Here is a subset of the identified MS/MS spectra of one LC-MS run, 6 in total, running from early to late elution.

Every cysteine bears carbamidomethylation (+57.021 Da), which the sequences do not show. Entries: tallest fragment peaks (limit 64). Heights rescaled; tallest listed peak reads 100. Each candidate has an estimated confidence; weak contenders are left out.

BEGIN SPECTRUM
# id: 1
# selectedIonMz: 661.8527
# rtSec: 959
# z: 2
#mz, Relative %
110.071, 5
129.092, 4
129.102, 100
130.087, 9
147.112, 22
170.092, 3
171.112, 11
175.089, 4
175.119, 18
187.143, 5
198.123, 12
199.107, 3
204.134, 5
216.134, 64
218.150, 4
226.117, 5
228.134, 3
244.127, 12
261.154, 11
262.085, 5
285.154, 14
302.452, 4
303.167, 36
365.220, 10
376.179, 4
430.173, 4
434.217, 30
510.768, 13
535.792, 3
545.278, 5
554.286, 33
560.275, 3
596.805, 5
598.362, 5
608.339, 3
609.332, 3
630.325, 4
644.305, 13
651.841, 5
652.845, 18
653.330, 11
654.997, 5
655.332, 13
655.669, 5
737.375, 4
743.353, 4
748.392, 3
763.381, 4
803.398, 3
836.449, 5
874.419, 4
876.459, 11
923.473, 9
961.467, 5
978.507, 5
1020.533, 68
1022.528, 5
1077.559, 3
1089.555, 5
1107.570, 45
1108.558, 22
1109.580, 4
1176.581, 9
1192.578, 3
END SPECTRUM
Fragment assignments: 129.102 is y1-H2O, 1020.533 is y9, 216.134 is b2, 1107.570 is y10, 303.167 is b3, 554.286 is y10(2+), 147.112 is y1, 652.845 is precursor-H2O(2+), 285.154 is b3-H2O, 510.768 is y9(2+), 198.123 is b2-H2O, 244.127 is int. KD, 653.330 is precursor-NH3(2+), 365.220 is y3, 923.473 is y8, 130.087 is y1-NH3, 1176.581 is b11, 836.449 is y7, 1089.555 is y10-H2O, 545.278 is y10-H2O(2+), 218.150 is y2, 737.375 is y6, 608.339 is y5, 609.332 is y11-H2O(2+), 199.107 is b2-NH3
Proposed peptide: SKSPSVEKDFAK, probability 99%
Modifications: none | Calculated monoisotopic mass: 1321.6878 Da | Error: +2.3 ppm | Intensity explained: 67% | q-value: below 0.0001 | Observed mass: 1321.691 Da

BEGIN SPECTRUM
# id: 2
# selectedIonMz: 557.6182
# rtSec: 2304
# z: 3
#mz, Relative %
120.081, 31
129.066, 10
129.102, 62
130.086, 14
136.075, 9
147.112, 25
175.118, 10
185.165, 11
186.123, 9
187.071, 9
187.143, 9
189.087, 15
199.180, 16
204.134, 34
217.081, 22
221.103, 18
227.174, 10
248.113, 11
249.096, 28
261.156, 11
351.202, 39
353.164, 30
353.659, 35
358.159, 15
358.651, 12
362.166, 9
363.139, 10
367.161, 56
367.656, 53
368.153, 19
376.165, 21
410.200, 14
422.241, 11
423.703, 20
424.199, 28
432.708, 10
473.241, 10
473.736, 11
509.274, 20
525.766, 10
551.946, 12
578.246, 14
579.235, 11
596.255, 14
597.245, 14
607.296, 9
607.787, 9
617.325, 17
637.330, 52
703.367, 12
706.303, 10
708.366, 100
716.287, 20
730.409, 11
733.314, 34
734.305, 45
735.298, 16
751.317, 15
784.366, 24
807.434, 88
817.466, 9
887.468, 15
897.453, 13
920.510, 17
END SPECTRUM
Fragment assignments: 708.366 is y8, 807.434 is y9, 129.102 is y1-H2O, 367.161 is b6-H2O(2+), 367.656 is b6-NH3(2+), 637.330 is y7, 734.305 is b6-NH3, 351.202 is y3, 733.314 is b6-H2O, 204.134 is y2, 120.081 is imm. F, 424.199 is b7-NH3(2+), 249.096 is b2-NH3, 147.112 is y1, 376.165 is b6(2+), 423.703 is b7-H2O(2+), 509.274 is y5, 920.510 is y10, 751.317 is b6, 130.086 is y1-NH3, 596.255 is b5-H2O, 597.245 is b5-NH3, 551.946 is precursor-NH3(3+), 703.367 is y14(2+), 248.113 is b2-H2O, 422.241 is y4, 129.066 is int. AG, 473.241 is b8-H2O(2+), 363.139 is b3-NH3, 432.708 is b7(2+), 186.123 is y2-H2O
Proposed peptide: QHNFSHIVAGASAFGK, probability 99%
Modifications: none | Calculated monoisotopic mass: 1669.8325 Da | Error: +0.2 ppm | Intensity explained: 66% | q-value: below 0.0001 | Observed mass: 1669.833 Da

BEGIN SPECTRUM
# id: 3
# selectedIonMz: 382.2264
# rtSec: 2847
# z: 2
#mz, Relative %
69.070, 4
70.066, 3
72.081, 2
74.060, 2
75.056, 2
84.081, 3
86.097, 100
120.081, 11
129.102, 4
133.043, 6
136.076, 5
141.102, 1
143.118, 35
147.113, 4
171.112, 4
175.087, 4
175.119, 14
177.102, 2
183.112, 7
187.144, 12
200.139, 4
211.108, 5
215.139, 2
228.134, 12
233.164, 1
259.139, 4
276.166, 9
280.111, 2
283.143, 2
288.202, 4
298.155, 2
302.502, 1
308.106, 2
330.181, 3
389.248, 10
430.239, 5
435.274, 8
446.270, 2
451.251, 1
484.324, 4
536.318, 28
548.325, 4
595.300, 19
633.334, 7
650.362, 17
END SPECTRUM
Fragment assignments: 86.097 is imm. L/I, 143.118 is a2, 650.362 is y6, 175.119 is y1, 187.144 is int. LT-CO, 120.081 is imm. F, 389.248 is y3, 276.166 is y2, 633.334 is y6-NH3, 171.112 is b2, 259.139 is y2-NH3, 215.139 is int. LT, 446.270 is y4, 74.060 is imm. T
Proposed peptide: LGFGLTR, probability 99%
Modifications: none | Calculated monoisotopic mass: 762.4388 Da | Error: -0.8 ppm | Intensity explained: 60% | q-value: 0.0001 | Observed mass: 762.438 Da

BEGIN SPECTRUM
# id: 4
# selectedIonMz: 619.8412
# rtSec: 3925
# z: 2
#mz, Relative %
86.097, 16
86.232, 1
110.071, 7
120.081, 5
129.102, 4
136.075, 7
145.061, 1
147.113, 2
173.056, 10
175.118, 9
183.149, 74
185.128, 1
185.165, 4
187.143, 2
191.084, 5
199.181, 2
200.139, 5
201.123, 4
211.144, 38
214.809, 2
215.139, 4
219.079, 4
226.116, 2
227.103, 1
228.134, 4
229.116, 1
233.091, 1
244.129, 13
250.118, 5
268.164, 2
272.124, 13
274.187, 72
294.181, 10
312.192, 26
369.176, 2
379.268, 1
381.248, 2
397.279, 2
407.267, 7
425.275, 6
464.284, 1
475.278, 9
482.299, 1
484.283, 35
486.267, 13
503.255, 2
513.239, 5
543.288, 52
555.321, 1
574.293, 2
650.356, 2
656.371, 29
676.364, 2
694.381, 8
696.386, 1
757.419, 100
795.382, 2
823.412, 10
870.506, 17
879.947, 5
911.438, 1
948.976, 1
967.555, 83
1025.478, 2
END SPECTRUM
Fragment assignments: 757.419 is y7, 967.555 is y9, 183.149 is int. PI-CO, 274.187 is y2, 543.288 is y5, 211.144 is int. PI, 484.283 is y9(2+), 656.371 is y6, 312.192 is int. PIT, 870.506 is y8, 86.097 is imm. L/I, 272.124 is b3, 244.129 is a3, 486.267 is y4, 173.056 is b2, 294.181 is int. PIT-H2O, 175.118 is y1, 475.278 is y9-H2O(2+), 425.275 is int. PITL, 215.139 is int. IT, 369.176 is b4, 268.164 is int. LGP, 187.143 is int. IT-CO, 145.061 is a2, 696.386 is b7, 482.299 is int. PITLG
Proposed peptide: DGVPITLGPDVR, probability 99%
Modifications: none | Calculated monoisotopic mass: 1237.6667 Da | Error: +1.0 ppm | Intensity explained: 84% | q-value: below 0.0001 | Observed mass: 1237.668 Da

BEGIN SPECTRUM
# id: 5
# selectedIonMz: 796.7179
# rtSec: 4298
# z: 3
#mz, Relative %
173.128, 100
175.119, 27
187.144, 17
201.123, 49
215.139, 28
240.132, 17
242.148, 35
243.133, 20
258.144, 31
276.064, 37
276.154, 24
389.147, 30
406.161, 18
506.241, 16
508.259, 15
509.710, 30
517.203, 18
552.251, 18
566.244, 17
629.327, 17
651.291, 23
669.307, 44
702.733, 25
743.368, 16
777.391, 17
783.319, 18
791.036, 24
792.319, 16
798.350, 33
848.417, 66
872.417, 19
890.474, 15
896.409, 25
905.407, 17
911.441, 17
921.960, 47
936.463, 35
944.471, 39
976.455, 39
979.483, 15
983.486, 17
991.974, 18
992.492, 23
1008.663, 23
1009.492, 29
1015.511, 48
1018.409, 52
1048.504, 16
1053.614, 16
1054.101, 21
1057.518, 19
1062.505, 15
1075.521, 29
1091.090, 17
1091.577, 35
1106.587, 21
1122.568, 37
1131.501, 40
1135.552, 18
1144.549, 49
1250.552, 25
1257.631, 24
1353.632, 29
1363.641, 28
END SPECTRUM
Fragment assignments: 1018.409 is b8, 1144.549 is y9, 1015.511 is y8, 669.307 is y5, 1131.501 is b9, 944.471 is y7, 276.064 is b2, 936.463 is y15(2+), 258.144 is y2-H2O, 389.147 is b3, 509.710 is b8(2+), 1257.631 is y10, 276.154 is y2, 791.036 is precursor-NH3(3+), 651.291 is y5-H2O, 872.417 is y14(2+), 517.203 is b4, 991.974 is y16-NH3(2+), 566.244 is b9(2+), 629.327 is y10(2+), 743.368 is y12(2+), 506.241 is y4, 508.259 is y8(2+)
Proposed peptide: CDLQKEEDILEAFKYTEEK, probability 99%
Modifications: only the fixed ones | Calculated monoisotopic mass: 2387.1203 Da | Error: +4.9 ppm | Intensity explained: 38% | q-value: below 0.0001 | Observed mass: 2387.132 Da

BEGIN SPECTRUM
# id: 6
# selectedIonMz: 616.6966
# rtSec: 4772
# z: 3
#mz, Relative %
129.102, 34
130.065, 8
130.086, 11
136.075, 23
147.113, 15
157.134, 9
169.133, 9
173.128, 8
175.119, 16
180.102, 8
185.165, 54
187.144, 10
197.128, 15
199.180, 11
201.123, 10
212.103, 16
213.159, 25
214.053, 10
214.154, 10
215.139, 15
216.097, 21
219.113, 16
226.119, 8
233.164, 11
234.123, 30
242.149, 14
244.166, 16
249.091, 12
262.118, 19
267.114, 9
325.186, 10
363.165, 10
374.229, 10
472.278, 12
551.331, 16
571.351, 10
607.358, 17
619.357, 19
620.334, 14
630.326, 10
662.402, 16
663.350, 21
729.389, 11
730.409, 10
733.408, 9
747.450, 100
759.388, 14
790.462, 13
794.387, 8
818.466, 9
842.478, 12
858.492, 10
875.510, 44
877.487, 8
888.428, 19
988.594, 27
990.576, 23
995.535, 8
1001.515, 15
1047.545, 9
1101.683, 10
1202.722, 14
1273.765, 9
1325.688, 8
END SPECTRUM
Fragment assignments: 747.450 is y6, 185.165 is a2, 875.510 is y7, 129.102 is y1-H2O, 988.594 is y8, 213.159 is b2, 551.331 is y4, 147.113 is y1, 1202.722 is y10, 842.478 is b8-H2O, 729.389 is b7-H2O, 130.086 is y1-NH3, 374.229 is y6(2+), 363.165 is int. TNF, 325.186 is int. QPV, 858.492 is y7-NH3, 1101.683 is y9, 1273.765 is y11, 818.466 is y14(2+)
Proposed peptide: VLTNFATLIQPVTFRK, probability 99%
Modifications: none | Calculated monoisotopic mass: 1847.0669 Da | Error: +0.6 ppm | Intensity explained: 42% | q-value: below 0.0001 | Observed mass: 1847.068 Da
Likely interfering peptide: NFNFPNLLEYNHGLR [z=3] - 175.119 is y1, 262.118 is b2, 759.388 is y6, 888.428 is y7, 1001.515 is y8, 1325.688 is y11

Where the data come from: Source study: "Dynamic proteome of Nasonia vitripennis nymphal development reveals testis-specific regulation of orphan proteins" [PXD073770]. Sample: Nasonia vitripennis. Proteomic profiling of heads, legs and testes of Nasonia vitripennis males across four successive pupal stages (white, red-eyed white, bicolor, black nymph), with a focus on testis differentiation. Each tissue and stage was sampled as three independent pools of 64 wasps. The sample was digested using trypsin. MS instrument: Q Exactive HF.